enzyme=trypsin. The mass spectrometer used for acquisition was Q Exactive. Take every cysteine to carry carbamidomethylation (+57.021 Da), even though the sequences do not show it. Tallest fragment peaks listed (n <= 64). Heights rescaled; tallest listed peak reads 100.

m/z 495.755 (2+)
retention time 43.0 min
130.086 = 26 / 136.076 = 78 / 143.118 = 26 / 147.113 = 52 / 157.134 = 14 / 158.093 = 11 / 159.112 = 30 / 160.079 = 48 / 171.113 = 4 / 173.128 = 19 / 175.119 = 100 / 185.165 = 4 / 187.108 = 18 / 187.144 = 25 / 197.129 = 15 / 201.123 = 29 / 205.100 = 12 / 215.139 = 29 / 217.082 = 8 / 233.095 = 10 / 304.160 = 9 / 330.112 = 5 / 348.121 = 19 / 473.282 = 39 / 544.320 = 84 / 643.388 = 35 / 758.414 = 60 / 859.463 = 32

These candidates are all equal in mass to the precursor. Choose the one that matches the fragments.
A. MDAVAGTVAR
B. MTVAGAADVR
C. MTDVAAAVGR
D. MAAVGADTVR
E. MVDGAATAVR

(C)
Matches among the b and y ions: 2 for A, 4 for B, 8 for C, 2 for D and 2 for E.

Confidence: high
Ion assignments: 175.119 (y_1); 473.282 (y_5); 544.320 (y_6); 643.388 (y_7); 758.414 (y_8); 859.463 (y_9); 233.095 (b_2); 348.121 (b_3); 158.093 (y_1-NH3); 330.112 (b_3-H2O); 205.100 (a_2); 143.118 (internal-VA-CO); 171.113 (internal-VA); 217.082 (internal-TD)